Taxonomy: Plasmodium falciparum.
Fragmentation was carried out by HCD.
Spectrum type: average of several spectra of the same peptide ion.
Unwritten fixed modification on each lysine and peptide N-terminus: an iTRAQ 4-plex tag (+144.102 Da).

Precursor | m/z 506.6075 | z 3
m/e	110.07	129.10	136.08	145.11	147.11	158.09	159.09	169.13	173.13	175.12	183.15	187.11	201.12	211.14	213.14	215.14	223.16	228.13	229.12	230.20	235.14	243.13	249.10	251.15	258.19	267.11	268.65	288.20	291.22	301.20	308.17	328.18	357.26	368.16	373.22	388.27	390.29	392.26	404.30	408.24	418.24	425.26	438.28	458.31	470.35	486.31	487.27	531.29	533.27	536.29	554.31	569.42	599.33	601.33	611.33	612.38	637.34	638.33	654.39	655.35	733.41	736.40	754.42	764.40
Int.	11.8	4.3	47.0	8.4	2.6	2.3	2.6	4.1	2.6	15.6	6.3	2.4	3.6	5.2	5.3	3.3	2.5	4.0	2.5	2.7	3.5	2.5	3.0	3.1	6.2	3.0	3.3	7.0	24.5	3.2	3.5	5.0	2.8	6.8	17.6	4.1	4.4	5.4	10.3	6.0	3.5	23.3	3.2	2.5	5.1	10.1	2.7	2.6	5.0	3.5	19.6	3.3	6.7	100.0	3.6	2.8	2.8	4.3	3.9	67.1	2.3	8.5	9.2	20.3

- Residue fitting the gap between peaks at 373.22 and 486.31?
  Measured gap 113.09 versus residue mass 113.08: a match to leucine or isoleucine (L/I).

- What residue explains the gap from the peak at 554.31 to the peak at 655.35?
  For a gap of 101.04, the match is threonine (T), with residue mass 101.05.

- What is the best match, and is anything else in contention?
    LDLDYVTEHIR, 0.99

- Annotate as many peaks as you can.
  110.07 Imm-H
136.08 Imm-Y
145.11 tag ion
158.09 y1-NH3
173.13 internal-VT-CO
175.12 y1
201.12 internal-VT
213.14 y3^2
223.16 internal-HI-CO
229.12 internal-DL
230.20 a1
249.10 internal-EH-H2O
251.15 internal-HI
258.19 b1
267.11 internal-EH
268.65 y4-H2O^2
288.20 y2
328.18 y5^2
368.16 internal-TEH
373.22 b2
408.24 y3-NH3
425.26 y3
458.31 a3
486.31 b3
536.29 y4-H2O
554.31 y4
601.33 b4
637.34 y5-H2O
638.33 y5-NH3
655.35 y5
736.40 a5
754.42 y6
764.40 b5

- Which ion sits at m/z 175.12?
  m/z 175.12, ion y1, the last residue (R), charge 1+.